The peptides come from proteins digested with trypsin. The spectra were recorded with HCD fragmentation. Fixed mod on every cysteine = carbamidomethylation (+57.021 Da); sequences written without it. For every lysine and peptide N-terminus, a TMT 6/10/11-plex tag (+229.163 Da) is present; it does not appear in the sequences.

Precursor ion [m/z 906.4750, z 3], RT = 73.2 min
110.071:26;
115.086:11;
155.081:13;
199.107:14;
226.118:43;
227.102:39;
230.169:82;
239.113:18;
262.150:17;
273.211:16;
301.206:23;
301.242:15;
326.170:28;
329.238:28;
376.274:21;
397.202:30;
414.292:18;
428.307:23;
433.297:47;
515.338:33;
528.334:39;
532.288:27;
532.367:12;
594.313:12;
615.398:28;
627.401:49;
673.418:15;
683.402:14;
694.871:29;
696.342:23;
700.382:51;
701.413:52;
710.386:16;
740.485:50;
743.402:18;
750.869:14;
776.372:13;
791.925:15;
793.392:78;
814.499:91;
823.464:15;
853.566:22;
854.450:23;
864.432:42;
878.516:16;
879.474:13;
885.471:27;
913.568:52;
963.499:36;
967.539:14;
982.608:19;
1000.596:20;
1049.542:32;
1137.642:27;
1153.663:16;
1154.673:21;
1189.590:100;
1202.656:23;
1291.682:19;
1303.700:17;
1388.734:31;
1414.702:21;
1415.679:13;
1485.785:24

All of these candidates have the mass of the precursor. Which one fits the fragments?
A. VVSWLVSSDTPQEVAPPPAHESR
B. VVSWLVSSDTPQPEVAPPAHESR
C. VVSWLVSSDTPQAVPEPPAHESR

VVSWLVSSDTPQPEVAPPAHESR, candidate B. In terms of matched b and y ions, the counts are 15 for A, 17 for B and 15 for C.

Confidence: 99%
Peak assignments:
  262.150 y2
  696.342 y6
  793.392 y7
  397.202 y7 2+
  864.432 y8
  963.499 y9
  1189.590 y11
  1414.702 y13
  329.238 b1
  428.307 b2
  515.338 b3
  701.413 b4
  814.499 b5
  913.568 b6
  1000.596 b7
  1202.656 b9
  1303.700 b10
  776.372 y7-NH3
  683.402 b4-H2O
  301.242 a1
  673.418 a4
  199.107 internal-TP
  226.118 internal-PQ
  227.102 internal-PE
  326.170 internal-PEV
  110.071 immonium H
  230.169 whole tag